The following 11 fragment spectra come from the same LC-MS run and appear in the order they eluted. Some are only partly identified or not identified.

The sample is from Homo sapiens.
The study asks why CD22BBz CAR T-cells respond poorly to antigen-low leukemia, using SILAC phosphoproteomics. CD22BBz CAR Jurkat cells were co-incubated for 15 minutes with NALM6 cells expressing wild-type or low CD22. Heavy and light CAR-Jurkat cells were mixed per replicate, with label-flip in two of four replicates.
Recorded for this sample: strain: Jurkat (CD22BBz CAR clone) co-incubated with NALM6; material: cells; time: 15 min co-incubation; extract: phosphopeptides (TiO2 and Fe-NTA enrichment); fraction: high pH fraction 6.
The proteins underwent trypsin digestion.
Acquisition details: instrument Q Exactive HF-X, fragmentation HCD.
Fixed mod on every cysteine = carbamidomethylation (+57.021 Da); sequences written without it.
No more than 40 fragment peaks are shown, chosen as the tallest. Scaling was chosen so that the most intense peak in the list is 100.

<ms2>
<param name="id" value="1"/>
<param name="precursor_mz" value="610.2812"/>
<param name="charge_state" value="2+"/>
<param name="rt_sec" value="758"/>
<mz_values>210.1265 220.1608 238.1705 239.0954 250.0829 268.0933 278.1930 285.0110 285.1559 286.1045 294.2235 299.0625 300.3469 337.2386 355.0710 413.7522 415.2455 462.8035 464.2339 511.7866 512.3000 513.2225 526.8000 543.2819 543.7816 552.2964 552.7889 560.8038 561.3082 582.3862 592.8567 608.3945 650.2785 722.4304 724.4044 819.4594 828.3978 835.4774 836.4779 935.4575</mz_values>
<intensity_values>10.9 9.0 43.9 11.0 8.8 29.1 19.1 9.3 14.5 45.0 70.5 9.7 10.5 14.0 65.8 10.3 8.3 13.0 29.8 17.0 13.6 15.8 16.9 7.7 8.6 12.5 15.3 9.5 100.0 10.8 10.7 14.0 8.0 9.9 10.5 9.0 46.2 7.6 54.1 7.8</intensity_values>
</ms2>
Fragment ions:
mz,ion
238.17,y2 +SK[Label:2H(4)]
337.24,y3 +V
608.39,y6 +GTL
722.43,y7 +N
836.48,y8 +N
220.16,y2-H2O
819.46,y8-NH3
286.10,b3-H3PO4
Top hit: S[Phospho]SENNGTLVSK[Label:2H(4)] (0.65) or SS[Phospho]ENNGTLVSK[Label:2H(4)] (0.35)
Too few site-determining ions to place the modification firmly.

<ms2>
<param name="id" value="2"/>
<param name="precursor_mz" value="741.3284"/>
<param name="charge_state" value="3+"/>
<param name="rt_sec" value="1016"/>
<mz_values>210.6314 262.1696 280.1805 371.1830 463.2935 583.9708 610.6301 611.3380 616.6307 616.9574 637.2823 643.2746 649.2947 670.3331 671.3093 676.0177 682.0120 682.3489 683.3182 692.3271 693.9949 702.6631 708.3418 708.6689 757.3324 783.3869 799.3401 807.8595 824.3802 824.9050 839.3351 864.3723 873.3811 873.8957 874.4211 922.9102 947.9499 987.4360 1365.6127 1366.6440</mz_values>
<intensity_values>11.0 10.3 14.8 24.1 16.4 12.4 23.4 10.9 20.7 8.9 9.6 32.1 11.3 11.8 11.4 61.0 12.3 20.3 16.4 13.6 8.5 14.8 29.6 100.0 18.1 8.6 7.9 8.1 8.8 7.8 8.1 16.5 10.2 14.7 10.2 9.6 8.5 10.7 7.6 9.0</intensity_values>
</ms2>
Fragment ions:
mz,ion
280.18,y2 +EK[Label:2H(4)]
611.34,y5 +TMV
783.39,y7 +GD
683.32,y12^2
262.17,y2-H2O
839.34,b6-H2O
671.31,b11-H3PO4^2
757.33,b13-H3PO4^2
807.86,b14-H3PO4^2
873.38,b15-H3PO4^2
922.91,b16-H3PO4^2
987.44,b17-H3PO4^2
708.67,precursor-H3PO4^3
Top hit: R[Label:13C(6)]S[Phospho]R[Label:13C(6)]S[Phospho]PTPQNQDGDTMVEK[Label:2H(4)] (0.55) or R[Label:13C(6)]SR[Label:13C(6)]S[Phospho]PT[Phospho]PQNQDGDTMVEK[Label:2H(4)] (0.25) or R[Label:13C(6)]S[Phospho]R[Label:13C(6)]SPT[Phospho]PQNQDGDTMVEK[Label:2H(4)] (0.05)
Too few site-determining ions to place the modification firmly.

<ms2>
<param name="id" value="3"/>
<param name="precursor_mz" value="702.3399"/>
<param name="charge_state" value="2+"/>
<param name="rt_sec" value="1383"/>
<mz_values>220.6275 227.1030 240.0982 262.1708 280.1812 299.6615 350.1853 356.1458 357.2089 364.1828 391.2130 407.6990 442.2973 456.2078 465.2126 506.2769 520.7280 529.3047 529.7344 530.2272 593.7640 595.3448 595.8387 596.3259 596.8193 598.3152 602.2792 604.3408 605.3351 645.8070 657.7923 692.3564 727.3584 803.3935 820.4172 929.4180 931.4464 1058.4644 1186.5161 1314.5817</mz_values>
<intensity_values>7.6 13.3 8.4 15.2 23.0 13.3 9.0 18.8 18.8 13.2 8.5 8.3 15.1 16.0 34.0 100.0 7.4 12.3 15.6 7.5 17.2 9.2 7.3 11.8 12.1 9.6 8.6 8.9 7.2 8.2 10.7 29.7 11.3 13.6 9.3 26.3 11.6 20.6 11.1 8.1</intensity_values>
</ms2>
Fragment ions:
mz,ion
442.30,y4
602.28,y10^2
645.81,y11^2 +S
530.23,b9^2
1186.52,y10-NH3
593.76,y10-NH3^2
596.82,y11-H3PO4^2
Top hit: LSMEDSK[Label:2H(4)]S[Phospho]PPPK[Label:2H(4)] (0.45) or LSMEDS[Phospho]K[Label:2H(4)]SPPPK[Label:2H(4)] (0.10)
Too few site-determining ions to place the modification firmly.

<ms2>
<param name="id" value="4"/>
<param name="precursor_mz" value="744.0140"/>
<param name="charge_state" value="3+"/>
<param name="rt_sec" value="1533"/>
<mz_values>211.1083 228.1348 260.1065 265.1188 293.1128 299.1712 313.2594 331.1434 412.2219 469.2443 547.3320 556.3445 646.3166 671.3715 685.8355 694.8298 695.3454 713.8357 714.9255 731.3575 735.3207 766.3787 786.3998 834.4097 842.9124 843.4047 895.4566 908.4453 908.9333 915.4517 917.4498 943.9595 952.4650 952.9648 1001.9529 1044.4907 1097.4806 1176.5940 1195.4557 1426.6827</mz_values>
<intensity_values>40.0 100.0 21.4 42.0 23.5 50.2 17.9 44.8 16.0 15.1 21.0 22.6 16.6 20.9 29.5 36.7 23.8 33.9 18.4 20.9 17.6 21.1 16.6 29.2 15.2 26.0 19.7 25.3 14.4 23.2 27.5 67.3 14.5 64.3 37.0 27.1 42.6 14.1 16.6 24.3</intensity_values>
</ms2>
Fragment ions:
mz,ion
313.26,y2 +K[Label:2H(4)]R[Label:13C(6)]
556.34,y4 +NE
671.37,y5 +D
786.40,y6 +D
1044.49,y8 +EE
1176.59,y9 +K[Label:2H(4)]
1001.95,y16^2
228.13,b2 +VQ
299.17,b3 +A
917.45,y15-H3PO4^2
952.96,y16-H3PO4^2
211.11,b2-NH3
260.11,int(MQ)
331.14,int(QAM)
Top hit: VQAMQIS[Phospho]SEK[Label:2H(4)]EEDDNEK[Label:2H(4)]R[Label:13C(6)] (0.60) or VQAMQISS[Phospho]EK[Label:2H(4)]EEDDNEK[Label:2H(4)]R[Label:13C(6)] (0.40)
Too few site-determining ions to place the modification firmly.

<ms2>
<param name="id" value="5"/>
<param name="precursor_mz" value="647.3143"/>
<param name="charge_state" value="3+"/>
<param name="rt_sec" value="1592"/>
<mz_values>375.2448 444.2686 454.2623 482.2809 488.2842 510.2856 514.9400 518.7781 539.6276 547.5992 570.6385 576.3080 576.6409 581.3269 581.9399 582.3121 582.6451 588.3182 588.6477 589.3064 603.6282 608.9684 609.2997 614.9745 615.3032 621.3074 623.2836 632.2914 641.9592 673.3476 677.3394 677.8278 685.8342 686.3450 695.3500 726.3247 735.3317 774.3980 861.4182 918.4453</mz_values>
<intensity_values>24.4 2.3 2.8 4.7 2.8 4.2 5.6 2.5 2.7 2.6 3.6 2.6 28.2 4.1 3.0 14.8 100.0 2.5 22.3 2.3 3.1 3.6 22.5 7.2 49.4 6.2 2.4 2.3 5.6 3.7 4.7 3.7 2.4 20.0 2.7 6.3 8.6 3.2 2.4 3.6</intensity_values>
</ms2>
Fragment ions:
mz,ion
510.29,y5
673.35,y6 +Y
774.40,y7 +T
861.42,y8 +S
918.45,y9 +G
623.28,b6-NH3
695.35,b15-H3PO4^2
735.33,b15-H2O^2
Top hit: SPVGK[Label:2H(4)]S[Phospho]PPSTGSTYGSSQK[Label:2H(4)] (0.45) or S[Phospho]PVGK[Label:2H(4)]SPPSTGSTYGSSQK[Label:2H(4)] (0.35) or SPVGK[Label:2H(4)]SPPS[Phospho]TGSTYGSSQK[Label:2H(4)] (0.05)
Too few site-determining ions to place the modification firmly.

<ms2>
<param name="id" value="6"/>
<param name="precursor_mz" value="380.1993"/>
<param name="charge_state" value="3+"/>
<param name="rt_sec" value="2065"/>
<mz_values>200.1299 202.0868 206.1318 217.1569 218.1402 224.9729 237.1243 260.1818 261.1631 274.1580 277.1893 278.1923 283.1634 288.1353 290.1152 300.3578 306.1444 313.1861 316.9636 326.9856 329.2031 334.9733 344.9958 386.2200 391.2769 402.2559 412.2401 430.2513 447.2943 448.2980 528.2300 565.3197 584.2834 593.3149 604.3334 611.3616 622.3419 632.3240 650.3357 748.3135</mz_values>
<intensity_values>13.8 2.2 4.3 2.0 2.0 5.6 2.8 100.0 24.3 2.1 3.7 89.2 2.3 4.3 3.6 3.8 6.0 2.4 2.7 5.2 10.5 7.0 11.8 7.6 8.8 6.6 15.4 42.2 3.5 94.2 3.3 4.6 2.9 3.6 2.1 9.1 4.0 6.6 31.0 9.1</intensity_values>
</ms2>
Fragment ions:
mz,ion
278.19,y2 +PR[Label:13C(6)]
391.28,y3 +I
448.30,y4 +G
611.36,y5 +Y
260.18,b2 +R[Label:13C(6)]P
528.23,b4 +S[Phospho]T
748.31,b6 +YG
261.16,y2-NH3
329.20,b3-H3PO4
430.25,b4-H3PO4
593.31,b5-H3PO4
650.34,b6-H3PO4
Top hit: R[Label:13C(6)]PS[Phospho]TYGIPR[Label:13C(6)] (0.85) or R[Label:13C(6)]PST[Phospho]YGIPR[Label:13C(6)] (0.15)
Too few site-determining ions to place the modification firmly.

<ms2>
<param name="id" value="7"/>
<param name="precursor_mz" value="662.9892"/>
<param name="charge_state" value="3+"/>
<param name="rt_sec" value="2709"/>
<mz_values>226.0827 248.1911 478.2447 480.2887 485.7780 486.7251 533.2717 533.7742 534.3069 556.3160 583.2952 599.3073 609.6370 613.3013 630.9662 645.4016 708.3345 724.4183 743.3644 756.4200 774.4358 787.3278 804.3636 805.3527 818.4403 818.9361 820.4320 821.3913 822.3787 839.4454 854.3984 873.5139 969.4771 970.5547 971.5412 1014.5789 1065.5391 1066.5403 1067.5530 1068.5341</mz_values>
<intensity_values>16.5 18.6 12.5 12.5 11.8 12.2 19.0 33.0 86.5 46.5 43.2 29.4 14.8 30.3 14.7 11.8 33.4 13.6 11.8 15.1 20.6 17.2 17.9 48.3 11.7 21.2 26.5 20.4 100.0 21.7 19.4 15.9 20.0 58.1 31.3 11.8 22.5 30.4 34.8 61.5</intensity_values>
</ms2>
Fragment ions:
mz,ion
248.19,y2 +PK[Label:2H(4)]
743.36,y6
1068.53,y9 +PVE
583.30,y10^2 +P
478.24,b4
708.33,b6 +TE
822.38,b7 +N
774.44,y7-H3PO4
854.40,y7-H2O
970.55,y9-H3PO4
485.78,y9-H3PO4^2
534.31,y10-H3PO4^2
804.36,b7-H2O
805.35,b7-NH3
Top hit: K[Label:2H(4)]DTETENPPVENTLS[Phospho]PK[Label:2H(4)] (0.85) or K[Label:2H(4)]DTETENPPVENT[Phospho]LSPK[Label:2H(4)] (0.10)
Too few site-determining ions to place the modification firmly.

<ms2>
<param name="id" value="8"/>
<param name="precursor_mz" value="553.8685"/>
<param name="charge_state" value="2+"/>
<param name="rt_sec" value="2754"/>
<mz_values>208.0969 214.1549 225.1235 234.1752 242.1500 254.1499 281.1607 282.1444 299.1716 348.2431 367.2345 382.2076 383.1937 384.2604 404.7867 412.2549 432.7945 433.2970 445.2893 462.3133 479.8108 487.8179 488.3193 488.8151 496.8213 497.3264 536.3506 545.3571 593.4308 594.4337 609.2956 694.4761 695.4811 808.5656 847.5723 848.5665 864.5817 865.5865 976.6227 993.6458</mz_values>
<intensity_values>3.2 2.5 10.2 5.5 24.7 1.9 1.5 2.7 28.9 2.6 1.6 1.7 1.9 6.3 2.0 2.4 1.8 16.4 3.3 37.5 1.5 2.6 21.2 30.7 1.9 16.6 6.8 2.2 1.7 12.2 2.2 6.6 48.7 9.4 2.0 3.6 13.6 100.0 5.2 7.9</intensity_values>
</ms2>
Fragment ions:
mz,ion
695.48,y6
348.24,y6^2
808.57,y7 +L
404.79,y7^2
865.59,y8 +G
433.30,y8^2
993.65,y9 +Q
497.33,y9^2
242.15,b2 +LQ
299.17,b3 +G
412.25,b4 +L
847.57,y8-H2O
848.57,y8-NH3
976.62,y9-NH3
488.32,y9-H2O^2
488.82,y9-NH3^2
225.12,b2-NH3
281.16,b3-H2O
282.14,b3-NH3
214.15,a2
384.26,a4
545.36,precursor-NH3^2
Top hit: LQGLPTALK[Label:2H(4)]R[Label:13C(6)] (0.55)

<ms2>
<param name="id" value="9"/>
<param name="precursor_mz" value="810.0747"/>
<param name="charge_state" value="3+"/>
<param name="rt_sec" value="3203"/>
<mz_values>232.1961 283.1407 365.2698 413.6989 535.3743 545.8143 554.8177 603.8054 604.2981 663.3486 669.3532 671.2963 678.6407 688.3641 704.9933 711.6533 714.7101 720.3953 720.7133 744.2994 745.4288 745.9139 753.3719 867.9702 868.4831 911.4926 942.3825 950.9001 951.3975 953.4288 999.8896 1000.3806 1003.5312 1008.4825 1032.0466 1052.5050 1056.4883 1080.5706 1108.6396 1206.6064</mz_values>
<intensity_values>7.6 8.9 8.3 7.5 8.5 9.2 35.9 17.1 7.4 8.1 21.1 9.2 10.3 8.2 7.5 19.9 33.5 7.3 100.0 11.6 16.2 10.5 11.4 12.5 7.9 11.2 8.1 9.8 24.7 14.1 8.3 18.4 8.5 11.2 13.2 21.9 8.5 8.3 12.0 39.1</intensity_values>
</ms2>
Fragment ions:
mz,ion
1206.61,y11
603.81,y11^2
1052.51,y21^2
753.37,y23^3 +PG
1108.64,y11-H3PO4
554.82,y11-H3PO4^2
745.43,y15-H3PO4^2
867.97,y18-H3PO4^2
911.49,y19-H3PO4^2
1003.53,y21-H3PO4^2
1032.05,y22-H3PO4^2
1080.57,y23-H3PO4^2
283.14,int(PGQ)
Top hit: VAPGPSSGSTPGQVPGSSALSS[Phospho]PR[Label:13C(6)]R[Label:13C(6)] (0.50) or VAPGPSSGSTPGQVPGSSALS[Phospho]SPR[Label:13C(6)]R[Label:13C(6)] (0.15) or VAPGPSSGSTPGQVPGSS[Phospho]ALSSPR[Label:13C(6)]R[Label:13C(6)] (0.10) or VAPGPSSGSTPGQVPGS[Phospho]SALSSPR[Label:13C(6)]R[Label:13C(6)] (0.10)
Too few site-determining ions to place the modification firmly.

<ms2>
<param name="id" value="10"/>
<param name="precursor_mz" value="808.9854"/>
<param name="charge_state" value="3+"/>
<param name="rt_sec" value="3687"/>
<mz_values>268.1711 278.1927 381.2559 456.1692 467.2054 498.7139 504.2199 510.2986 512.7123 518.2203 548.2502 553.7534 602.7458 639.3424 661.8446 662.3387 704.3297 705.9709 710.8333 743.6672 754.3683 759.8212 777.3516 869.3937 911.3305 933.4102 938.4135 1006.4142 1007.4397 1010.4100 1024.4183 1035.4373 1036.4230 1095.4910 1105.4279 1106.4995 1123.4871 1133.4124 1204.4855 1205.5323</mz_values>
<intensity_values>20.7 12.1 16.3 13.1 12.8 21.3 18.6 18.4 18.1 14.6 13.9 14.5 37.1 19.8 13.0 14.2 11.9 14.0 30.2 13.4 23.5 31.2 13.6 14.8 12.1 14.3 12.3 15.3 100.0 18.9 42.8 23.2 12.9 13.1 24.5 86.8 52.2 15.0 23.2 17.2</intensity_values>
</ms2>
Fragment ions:
mz,ion
268.17,y2 +SR[Label:13C(6)]
381.26,y3 +L
510.30,y4 +E
639.34,y5 +E
754.37,y6 +D
869.39,y7 +D
777.35,b7
1024.42,b9 +SC
512.71,b9^2
1123.49,b10 +V
938.41,y8-H3PO4
1204.49,y10-H3PO4
602.75,y10-H3PO4^2
1006.41,b9-H2O
1205.53,b11-NH3
1095.49,a10
Top hit: LPQDHADSCVVS[Phospho]S[Phospho]DDEELSR[Label:13C(6)] (0.99)

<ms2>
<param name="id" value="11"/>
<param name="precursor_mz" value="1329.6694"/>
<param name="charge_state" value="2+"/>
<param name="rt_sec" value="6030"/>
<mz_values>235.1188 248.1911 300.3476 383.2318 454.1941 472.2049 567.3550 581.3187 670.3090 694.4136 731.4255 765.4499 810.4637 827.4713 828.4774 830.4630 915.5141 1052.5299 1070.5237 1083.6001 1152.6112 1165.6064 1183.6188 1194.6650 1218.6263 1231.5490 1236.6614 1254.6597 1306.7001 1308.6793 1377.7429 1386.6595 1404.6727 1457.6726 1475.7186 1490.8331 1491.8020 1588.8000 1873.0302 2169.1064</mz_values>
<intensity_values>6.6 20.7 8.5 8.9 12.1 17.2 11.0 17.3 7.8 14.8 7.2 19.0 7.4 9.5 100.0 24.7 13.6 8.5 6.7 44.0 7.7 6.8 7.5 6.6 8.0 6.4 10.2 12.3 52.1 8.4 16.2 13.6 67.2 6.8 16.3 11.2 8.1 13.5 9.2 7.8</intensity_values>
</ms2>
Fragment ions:
mz,ion
248.19,y2 +PK[Label:2H(4)]
731.43,y7
828.48,y8 +P
915.51,y9 +S
1083.60,y11 +PA
1404.67,y14 +PGS[Phospho]
1475.72,y15 +A
1588.80,y16 +L
2169.11,y22
1070.52,b11
1183.62,b12 +L
1254.66,b13 +A
810.46,y8-H2O
1152.61,y12-H3PO4
1306.70,y14-H3PO4
1386.66,y14-H2O
1377.74,y15-H3PO4
1490.83,y16-H3PO4
1873.03,y20-H3PO4
472.20,b5-H2O
670.31,b7-H2O
1052.53,b11-H2O
1165.61,b12-H2O
1236.66,b13-H2O
383.23,int(PTAI)
567.36,int(PTAILA)
Top hit: ADTTTPTPTAILAPGS[Phospho]PASPPGSLEPK[Label:2H(4)] (0.90)